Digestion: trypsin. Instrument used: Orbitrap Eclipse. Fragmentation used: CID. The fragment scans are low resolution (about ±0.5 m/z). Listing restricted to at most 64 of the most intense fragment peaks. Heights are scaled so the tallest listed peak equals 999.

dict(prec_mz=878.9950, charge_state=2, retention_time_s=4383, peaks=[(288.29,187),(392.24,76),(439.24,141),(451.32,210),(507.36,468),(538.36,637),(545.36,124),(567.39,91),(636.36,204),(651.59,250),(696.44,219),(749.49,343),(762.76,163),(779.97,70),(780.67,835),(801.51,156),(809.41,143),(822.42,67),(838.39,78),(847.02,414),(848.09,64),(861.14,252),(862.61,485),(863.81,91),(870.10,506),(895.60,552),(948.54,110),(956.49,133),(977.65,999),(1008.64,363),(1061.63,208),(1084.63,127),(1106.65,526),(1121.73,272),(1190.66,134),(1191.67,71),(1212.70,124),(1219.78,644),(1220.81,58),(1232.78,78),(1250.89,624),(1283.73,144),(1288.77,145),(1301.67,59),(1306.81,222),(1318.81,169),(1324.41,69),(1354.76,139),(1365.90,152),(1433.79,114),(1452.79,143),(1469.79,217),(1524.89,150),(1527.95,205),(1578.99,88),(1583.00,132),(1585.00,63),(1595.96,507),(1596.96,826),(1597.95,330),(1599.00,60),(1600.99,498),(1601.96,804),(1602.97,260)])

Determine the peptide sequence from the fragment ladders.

Precursor at m/z 878.9950 and 2+, hence neutral mass 1755.975 Da.

y ladder (C-terminus first), start = water + proton (19.018):
y1 451.32: +432.30 = K(+304.21)
y2 538.36: +87.04 = S
y3 651.59: +113.23 = L/I
y4 780.67: +129.08 = E
y5 895.60: +114.93 = D
y6 1008.64: +113.04 = L/I
y7 1121.73: +113.09 = L/I
y8 1250.89: +129.16 = E
y9 1365.90: +115.01 = D
MH+ - last y ion: 391.08 = S with the terminal +304.21

b ions read from the N-terminal end; the starting point is a proton (1.007):
b1 392.24: +391.23 = S with the terminal +304.21
b2 507.36: +115.12 = D
b3 636.36: +129.00 = E
b4 749.49: +113.13 = L/I
b5 862.61: +113.12 = L/I
b6 977.65: +115.04 = D
b7 1106.65: +129.00 = E
b8 1219.78: +113.13 = L/I
b9 1306.81: +87.03 = S
Remainder from the last b ion to MH+ minus water: 432.16 = K(+304.21)

The peptide that matches is (+304.21)-SDELIDEISK(+304.21), with a calculated mass of 1755.975 Da. The masses do not tell L from I, so that choice is not read from the ladders.

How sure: confident, 99%
Matched peaks:
392.24,b1
451.32,y1
507.36,b2
538.36,y2
636.36,b3
651.59,y3
749.49,b4
780.67,y4
862.61,b5
870.10,parent-H2O^2+
895.60,y5
977.65,b6
1008.64,y6
1106.65,b7
1121.73,y7
1219.78,b8
1220.81,b8 M+1
1232.78,y8-H2O
1250.89,y8
1288.77,b9-H2O
1306.81,b9
1365.90,y9